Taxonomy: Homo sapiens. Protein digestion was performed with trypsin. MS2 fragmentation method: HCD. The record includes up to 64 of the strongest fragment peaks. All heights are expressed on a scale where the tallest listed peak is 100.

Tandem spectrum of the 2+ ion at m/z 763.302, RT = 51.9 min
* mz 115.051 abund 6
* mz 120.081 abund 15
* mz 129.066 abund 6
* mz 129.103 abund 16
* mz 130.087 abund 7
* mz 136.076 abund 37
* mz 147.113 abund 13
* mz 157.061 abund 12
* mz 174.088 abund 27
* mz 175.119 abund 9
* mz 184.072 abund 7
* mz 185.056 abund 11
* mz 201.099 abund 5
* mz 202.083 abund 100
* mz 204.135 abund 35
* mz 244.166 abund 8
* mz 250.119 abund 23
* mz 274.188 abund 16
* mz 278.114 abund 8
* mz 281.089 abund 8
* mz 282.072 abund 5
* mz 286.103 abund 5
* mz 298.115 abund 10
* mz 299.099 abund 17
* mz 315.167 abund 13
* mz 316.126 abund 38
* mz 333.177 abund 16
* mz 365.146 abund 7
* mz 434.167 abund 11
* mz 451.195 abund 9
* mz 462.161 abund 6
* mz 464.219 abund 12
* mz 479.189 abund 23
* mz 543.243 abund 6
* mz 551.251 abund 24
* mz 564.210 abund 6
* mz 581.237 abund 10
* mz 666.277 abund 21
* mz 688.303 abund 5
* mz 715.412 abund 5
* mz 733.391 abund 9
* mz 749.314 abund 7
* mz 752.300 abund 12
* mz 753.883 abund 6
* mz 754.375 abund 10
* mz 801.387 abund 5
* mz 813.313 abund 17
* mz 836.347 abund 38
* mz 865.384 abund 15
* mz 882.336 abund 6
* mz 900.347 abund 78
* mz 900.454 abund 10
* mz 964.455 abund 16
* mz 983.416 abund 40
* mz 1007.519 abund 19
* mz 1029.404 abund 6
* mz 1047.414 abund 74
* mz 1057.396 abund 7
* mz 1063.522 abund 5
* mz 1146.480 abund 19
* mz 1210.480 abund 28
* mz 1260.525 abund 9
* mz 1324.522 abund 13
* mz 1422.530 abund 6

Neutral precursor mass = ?
Neutral mass: 1524.589 Da; formula: (m/z − 1.00728) × 2.

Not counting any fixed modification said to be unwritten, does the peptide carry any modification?
Yes, the peptide bears oxidation on M7.

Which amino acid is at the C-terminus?
Lysine, K.

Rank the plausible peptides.
NSNYFSM(ox)DSMEGK
Match probability: 99%
Other contenders: none

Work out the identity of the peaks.
120.081 -> imm F, 129.103 -> y1-H2O, 130.087 -> y1-NH3, 136.076 -> imm Y, 147.113 -> y1, 174.088 -> a2, 184.072 -> b2-H2O, 185.056 -> b2-NH3, 202.083 -> b2, 204.135 -> y2, 250.119 -> int NY-CO, 278.114 -> int NY, 298.115 -> b3-H2O, 299.099 -> b3-NH3, 315.167 -> y3-H2O, 316.126 -> b3, 333.177 -> y3, 365.146 -> int SNY, 451.195 -> a4, 462.161 -> b4-NH3, 464.219 -> y4, 479.189 -> b4, 551.251 -> y5, 666.277 -> y6, 749.314 -> y7-CH4SO, 813.313 -> y7, 836.347 -> y8-CH4SO, 882.336 -> y8-H2O, 900.347 -> y8, 983.416 -> y9-CH4SO, 1029.404 -> y9-H2O, 1047.414 -> y9, 1146.480 -> y10-CH4SO, 1210.480 -> y10, 1260.525 -> y11-CH4SO, 1324.522 -> y11

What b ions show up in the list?
b2, b3 and b4.